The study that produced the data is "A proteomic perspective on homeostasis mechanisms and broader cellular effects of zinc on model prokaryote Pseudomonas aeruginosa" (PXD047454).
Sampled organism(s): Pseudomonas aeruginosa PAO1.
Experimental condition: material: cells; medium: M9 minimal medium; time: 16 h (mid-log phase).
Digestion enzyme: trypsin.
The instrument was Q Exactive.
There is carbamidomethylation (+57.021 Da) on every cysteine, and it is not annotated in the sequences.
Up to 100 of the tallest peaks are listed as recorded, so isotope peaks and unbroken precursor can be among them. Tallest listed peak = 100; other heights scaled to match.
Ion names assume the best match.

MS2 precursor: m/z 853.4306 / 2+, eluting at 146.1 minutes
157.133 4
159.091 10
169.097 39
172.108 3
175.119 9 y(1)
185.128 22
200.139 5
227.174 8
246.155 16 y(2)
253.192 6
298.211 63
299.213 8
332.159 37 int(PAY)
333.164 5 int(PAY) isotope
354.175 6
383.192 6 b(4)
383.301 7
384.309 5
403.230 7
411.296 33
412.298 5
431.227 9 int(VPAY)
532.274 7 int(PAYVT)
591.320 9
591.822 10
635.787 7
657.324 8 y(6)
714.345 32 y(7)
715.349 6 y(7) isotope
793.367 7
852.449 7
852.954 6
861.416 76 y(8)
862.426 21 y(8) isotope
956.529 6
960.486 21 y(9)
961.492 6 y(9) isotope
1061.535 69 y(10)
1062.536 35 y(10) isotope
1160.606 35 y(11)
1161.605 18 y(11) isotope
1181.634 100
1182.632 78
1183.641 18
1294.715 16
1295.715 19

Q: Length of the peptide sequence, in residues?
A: The peptide is 16 residues long.

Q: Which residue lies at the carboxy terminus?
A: Arginine, written R.

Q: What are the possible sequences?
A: DVPAYVTVFGNPAEAR (confident, 99%)
Probably co-isolated: IALLLPQQGQLANVAR [z=2] - 185.128: b(2), 298.211: b(3), 411.296: b(4), 956.529: y(9), 1181.634: y(11), 1294.715: y(12)